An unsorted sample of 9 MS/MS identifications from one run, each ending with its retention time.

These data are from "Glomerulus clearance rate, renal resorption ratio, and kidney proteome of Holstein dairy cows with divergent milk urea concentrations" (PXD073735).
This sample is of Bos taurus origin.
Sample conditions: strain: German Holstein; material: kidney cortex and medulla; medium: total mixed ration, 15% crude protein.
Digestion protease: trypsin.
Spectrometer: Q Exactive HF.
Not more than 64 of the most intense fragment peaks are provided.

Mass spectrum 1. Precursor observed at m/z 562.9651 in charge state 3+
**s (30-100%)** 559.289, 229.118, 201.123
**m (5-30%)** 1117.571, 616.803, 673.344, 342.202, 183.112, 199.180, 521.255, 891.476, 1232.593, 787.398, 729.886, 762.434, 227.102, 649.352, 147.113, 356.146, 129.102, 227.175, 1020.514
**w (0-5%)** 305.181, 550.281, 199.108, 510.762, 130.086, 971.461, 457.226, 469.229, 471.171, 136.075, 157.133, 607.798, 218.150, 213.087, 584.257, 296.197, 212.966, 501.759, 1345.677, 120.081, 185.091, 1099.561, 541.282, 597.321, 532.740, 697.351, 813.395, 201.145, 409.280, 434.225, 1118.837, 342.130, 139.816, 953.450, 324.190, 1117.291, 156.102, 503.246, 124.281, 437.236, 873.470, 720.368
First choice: IDILDPEELKSESAK, probability 99%
Fragment matches:
m/z 129.102: y1-H2O
m/z 130.086: y1-NH3
m/z 147.113: y1
m/z 185.091: internal-DP-CO
m/z 199.108: internal-PE-CO
m/z 199.180: internal-IL-CO
m/z 201.123: a2
m/z 213.087: internal-DP
m/z 218.150: y2
m/z 227.102: internal-PE
m/z 227.175: internal-IL
m/z 229.118: b2
m/z 305.181: y3
m/z 324.190: b3-H2O
m/z 342.130: internal-DPE
m/z 342.202: b3
m/z 356.146: internal-PEE
m/z 434.225: y4
m/z 437.236: y8-H2O²⁺
m/z 457.226: internal-DILD
m/z 469.229: internal-PEEL
m/z 471.171: internal-DPEE
m/z 501.759: y9-H2O²⁺
m/z 503.246: y5-H2O
m/z 510.762: y9²⁺
m/z 521.255: y5
m/z 550.281: y10-H2O²⁺
m/z 559.289: y10²⁺
m/z 597.321: internal-PEELK
m/z 607.798: y11-H2O²⁺
m/z 616.803: y11²⁺
m/z 649.352: y6
m/z 673.344: y12²⁺
m/z 729.886: y13²⁺
m/z 762.434: y7
m/z 787.398: y14²⁺
m/z 873.470: y8-H2O
m/z 891.476: y8
m/z 1020.514: y9
m/z 1099.561: y10-H2O
m/z 1117.571: y10
m/z 1232.593: y11
m/z 1345.677: y12
RT: 60.0 min

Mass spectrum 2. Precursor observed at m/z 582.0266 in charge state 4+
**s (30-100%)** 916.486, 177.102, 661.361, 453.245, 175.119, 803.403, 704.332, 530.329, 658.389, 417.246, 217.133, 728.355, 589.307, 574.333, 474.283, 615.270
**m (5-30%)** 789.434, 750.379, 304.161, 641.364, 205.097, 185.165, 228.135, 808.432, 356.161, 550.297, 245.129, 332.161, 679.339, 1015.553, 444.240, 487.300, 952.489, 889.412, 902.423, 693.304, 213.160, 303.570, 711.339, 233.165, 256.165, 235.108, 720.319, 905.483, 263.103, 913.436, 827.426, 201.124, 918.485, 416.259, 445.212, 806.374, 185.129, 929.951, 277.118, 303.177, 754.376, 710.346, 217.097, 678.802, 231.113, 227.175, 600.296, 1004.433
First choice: GFFDPNTHENLTYMQLLER, probability 90%
Fragment matches:
m/z 175.119: y1
m/z 177.102: a2
m/z 205.097: b2
m/z 304.161: y2
m/z 417.246: y3
m/z 530.329: y4
m/z 641.364: y5-NH3
m/z 658.389: y5
m/z 678.802: b12-NH3²⁺
m/z 789.434: y6
m/z 929.951: y15²⁺
m/z 952.489: y7
Probable co-eluting peptide: TFVQEDIYAEFVER, 3+, precursor 582.62. Ions: y4 550.297, y5 679.339, b6 720.319, y6 750.379, y7 913.436
RT: 79.7 min

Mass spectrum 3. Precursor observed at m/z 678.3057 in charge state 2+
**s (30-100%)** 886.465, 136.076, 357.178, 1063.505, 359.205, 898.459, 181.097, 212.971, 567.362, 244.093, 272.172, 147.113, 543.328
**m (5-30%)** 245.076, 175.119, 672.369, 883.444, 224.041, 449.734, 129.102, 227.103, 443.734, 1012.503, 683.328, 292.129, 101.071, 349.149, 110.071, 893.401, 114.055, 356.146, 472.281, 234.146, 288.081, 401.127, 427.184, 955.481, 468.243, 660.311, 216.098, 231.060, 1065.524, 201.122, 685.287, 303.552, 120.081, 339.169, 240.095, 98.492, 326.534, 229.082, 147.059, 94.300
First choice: [+42.0106]-ADDGGPEEALSPR, probability 99%
Fragment matches:
m/z 114.055: b1
m/z 175.119: y1
m/z 229.082: b2
m/z 272.172: y2
m/z 288.081: internal-DDG
m/z 356.146: internal-PEE
m/z 359.205: y3
m/z 401.127: b4
m/z 427.184: internal-PEEA
m/z 449.734: y8²⁺
m/z 472.281: y4
m/z 543.328: y5
m/z 672.369: y6
m/z 898.459: y8
m/z 955.481: y9
m/z 1012.503: y10
RT: 48.3 min

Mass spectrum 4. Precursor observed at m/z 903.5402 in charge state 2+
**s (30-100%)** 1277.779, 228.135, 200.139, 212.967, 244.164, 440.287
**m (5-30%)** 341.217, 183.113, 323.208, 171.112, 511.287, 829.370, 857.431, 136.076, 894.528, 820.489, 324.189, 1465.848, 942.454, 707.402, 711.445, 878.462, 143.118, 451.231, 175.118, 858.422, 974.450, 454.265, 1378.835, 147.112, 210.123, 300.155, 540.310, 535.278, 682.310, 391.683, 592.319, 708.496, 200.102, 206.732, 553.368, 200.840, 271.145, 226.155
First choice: QVLSTPGTVVLGTIPVPK, probability 99%
Fragment matches:
m/z 143.118: internal-LG-CO
m/z 147.112: y1
m/z 171.112: internal-LG
m/z 200.139: a2
m/z 210.123: b2-H2O
m/z 226.155: y2-H2O
m/z 228.135: b2
m/z 244.164: y2
m/z 323.208: b3-H2O
m/z 324.189: b3-NH3
m/z 341.217: b3
m/z 440.287: y4
m/z 454.265: internal-PGTVV
m/z 511.287: b5-H2O
m/z 553.368: y5
m/z 711.445: y7
m/z 894.528: precursor-H2O²⁺
m/z 1277.779: y13
m/z 1378.835: y14
m/z 1465.848: y15
RT: 74.5 min

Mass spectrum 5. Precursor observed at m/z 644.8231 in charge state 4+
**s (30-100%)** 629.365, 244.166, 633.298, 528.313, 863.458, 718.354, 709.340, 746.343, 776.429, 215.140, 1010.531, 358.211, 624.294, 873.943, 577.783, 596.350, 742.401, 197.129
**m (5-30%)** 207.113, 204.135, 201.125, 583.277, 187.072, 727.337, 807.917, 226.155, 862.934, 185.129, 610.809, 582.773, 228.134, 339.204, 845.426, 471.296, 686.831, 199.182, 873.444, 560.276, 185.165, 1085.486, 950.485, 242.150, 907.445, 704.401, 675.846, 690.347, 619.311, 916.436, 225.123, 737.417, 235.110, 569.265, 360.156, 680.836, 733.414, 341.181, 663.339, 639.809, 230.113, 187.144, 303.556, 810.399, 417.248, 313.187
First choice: TPGTWNHITEQIGMFSFTGLNPK, probability 99%
Fragment matches:
m/z 187.144: internal-IT-CO
m/z 197.129: internal-IT-H2O
m/z 207.113: internal-FS-CO
m/z 215.140: internal-IT
m/z 226.155: y2-H2O
m/z 228.134: a3
m/z 235.110: internal-FS
m/z 242.150: internal-QI
m/z 244.166: y2
m/z 341.181: y3-NH3
m/z 358.211: y3
m/z 471.296: y4
m/z 528.313: y5
m/z 560.276: b10-H2O²⁺
m/z 569.265: b10²⁺
m/z 624.294: b11-H2O²⁺
m/z 629.365: y6
m/z 633.298: b11²⁺
m/z 680.836: b12-H2O²⁺
m/z 709.340: b13-H2O²⁺
m/z 718.354: b13²⁺
m/z 776.429: y7
m/z 863.458: y8
m/z 907.445: b8
m/z 1010.531: y9
RT: 80.4 min

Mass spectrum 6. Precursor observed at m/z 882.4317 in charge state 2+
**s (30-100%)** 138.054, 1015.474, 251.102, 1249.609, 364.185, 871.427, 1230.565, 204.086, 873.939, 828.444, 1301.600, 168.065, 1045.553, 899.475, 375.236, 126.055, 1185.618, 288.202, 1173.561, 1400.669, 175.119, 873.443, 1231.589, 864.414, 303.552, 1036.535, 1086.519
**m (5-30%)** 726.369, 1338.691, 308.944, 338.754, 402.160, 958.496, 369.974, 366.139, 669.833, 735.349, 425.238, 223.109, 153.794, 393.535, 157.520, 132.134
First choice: SYIVAGSAGSPSVSYYR, probability 99%
Fragment matches:
m/z 175.119: y1
m/z 223.109: a2
m/z 251.102: b2
m/z 364.185: b3
m/z 871.427: y7
m/z 1015.474: y9
m/z 1086.519: y10
m/z 1173.561: y11
m/z 1230.565: y12
m/z 1301.600: y13
m/z 1400.669: y14
RT: 49.2 min

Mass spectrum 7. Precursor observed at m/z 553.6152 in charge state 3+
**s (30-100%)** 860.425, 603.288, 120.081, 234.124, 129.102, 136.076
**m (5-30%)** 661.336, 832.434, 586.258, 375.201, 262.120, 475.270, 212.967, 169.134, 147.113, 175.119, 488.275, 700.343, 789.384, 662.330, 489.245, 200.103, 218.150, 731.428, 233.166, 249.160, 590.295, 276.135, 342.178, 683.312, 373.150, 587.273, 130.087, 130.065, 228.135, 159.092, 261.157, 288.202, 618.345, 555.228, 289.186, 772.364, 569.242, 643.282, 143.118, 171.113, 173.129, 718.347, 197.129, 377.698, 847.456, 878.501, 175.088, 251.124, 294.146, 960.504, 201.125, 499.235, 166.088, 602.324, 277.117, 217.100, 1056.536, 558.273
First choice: NFINNPVAQADWAAK, probability 99%
Fragment matches:
m/z 120.081: imm(F)
m/z 129.102: y1-H2O
m/z 130.087: y1-NH3
m/z 143.118: internal-VA-CO
m/z 147.113: y1
m/z 159.092: imm(W)
m/z 169.134: internal-PV-CO
m/z 171.113: internal-VA
m/z 197.129: internal-PV
m/z 200.103: internal-AQ
m/z 201.125: y2-NH3
m/z 218.150: y2
m/z 228.135: internal-IN
m/z 233.166: internal-FI-CO
m/z 234.124: a2
m/z 261.157: internal-FI
m/z 262.120: b2
m/z 289.186: y3
m/z 342.178: internal-INN
m/z 373.150: internal-ADW
m/z 375.201: b3
m/z 475.270: y4
m/z 489.245: b4
m/z 586.258: b5-NH3
m/z 590.295: y5
m/z 603.288: b5
m/z 661.336: y6
m/z 683.312: b6-NH3
m/z 700.343: b6
m/z 772.364: y7-NH3
m/z 789.384: y7
m/z 860.425: y8
m/z 1056.536: y10
RT: 62.7 min

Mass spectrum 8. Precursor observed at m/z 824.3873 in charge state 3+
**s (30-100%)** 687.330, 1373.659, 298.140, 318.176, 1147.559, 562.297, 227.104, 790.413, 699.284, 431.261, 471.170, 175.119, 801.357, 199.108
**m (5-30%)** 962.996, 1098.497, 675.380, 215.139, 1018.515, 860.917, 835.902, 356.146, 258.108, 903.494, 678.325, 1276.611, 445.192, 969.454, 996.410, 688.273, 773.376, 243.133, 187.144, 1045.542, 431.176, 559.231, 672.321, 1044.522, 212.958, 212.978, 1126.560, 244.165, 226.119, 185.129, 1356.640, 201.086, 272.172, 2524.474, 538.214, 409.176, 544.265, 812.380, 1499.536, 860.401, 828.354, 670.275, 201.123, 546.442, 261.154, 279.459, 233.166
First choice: IESDVQEPAEPEEDLDIMLGNK, probability 99%
Fragment matches:
m/z 199.108: internal-EP-CO
m/z 201.086: internal-AE
m/z 215.139: a2
m/z 227.104: internal-EP
m/z 243.133: b2
m/z 258.108: internal-QE
m/z 261.154: y2
m/z 298.140: internal-EPA
m/z 318.176: y3
m/z 356.146: internal-EPE
m/z 431.176: internal-ESDV
m/z 431.261: y4
m/z 445.192: b4
m/z 471.170: internal-PEED
m/z 544.265: b5
m/z 562.297: y5
m/z 672.321: b6
m/z 675.380: y6
m/z 678.325: y12-H2O²⁺
m/z 687.330: y12²⁺
m/z 699.284: internal-PEEDLD
m/z 773.376: y7-NH3
m/z 790.413: y7
m/z 801.357: b7
m/z 835.902: y15²⁺
m/z 903.494: y8
m/z 969.454: b9
m/z 1018.515: y9
m/z 1098.497: b10
m/z 1147.559: y10
m/z 1276.611: y11
m/z 1356.640: y12-NH3
m/z 1373.659: y12
RT: 75.6 min

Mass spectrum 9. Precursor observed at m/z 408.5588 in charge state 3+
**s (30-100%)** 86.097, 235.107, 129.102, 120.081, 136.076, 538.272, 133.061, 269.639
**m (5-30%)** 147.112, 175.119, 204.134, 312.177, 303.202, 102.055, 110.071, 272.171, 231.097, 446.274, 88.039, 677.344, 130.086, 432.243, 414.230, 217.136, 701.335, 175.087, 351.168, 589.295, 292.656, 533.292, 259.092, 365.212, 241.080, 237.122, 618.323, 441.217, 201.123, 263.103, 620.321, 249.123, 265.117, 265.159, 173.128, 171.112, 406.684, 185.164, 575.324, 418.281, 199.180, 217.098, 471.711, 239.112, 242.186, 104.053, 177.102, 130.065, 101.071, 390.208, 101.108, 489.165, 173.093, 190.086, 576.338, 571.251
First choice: KIGFTGSTEVGK, probability 99%
Fragment matches:
m/z 86.097: imm(L/I)
m/z 101.108: a1
m/z 102.055: imm(E)
m/z 120.081: imm(F)
m/z 129.102: y1-H2O
m/z 130.086: y1-NH3
m/z 147.112: y1
m/z 204.134: y2
m/z 242.186: b2
m/z 265.159: b5-H2O²⁺
m/z 303.202: y3
m/z 414.230: y4-H2O
m/z 418.281: a4
m/z 432.243: y4
m/z 446.274: b4
m/z 533.292: y5
m/z 620.321: y6
m/z 677.344: y7
RT: 30.1 min